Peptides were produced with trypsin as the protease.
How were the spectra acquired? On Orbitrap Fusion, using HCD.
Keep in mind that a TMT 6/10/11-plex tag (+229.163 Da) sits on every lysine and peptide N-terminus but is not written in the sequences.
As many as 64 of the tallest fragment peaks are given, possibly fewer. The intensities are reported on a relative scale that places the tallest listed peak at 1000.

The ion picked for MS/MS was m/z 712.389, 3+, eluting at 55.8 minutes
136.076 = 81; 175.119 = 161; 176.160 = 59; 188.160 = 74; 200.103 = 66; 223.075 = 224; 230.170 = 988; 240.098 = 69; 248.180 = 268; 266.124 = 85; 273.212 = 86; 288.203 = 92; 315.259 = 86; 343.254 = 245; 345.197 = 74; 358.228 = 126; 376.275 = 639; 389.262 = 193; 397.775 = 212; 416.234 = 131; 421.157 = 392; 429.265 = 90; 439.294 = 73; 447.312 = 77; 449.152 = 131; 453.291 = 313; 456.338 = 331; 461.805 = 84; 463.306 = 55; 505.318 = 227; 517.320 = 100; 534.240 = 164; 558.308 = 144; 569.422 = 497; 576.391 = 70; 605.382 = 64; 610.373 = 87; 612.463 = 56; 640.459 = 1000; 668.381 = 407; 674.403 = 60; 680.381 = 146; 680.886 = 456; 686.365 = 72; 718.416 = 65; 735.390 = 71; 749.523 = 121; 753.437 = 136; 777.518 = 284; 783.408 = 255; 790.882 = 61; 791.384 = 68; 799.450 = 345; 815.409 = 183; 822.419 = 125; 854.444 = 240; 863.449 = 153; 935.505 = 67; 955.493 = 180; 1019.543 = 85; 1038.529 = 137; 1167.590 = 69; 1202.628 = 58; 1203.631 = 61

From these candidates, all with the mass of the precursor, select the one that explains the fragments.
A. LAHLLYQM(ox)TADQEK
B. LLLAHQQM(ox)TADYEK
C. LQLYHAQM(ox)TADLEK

Option B. For the b and y ions, the match counts are 5 for A, 14 for B and 3 for C.

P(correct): 99%
Peak annotations: 136.076: Y immonium, 230.170: whole tag, 266.124: internal HQ, 315.259: a1, 343.254: b1, 376.275: y1, 389.262: b5^2, 453.291: b6^2, 456.338: b2, 505.318: y2, 517.320: b7^2, 569.422: b3, 612.463: a4, 640.459: b4, 668.381: y3, 749.523: a5, 777.518: b5, 783.408: y4, 854.444: y5, 955.493: y6, 1038.529: y7-64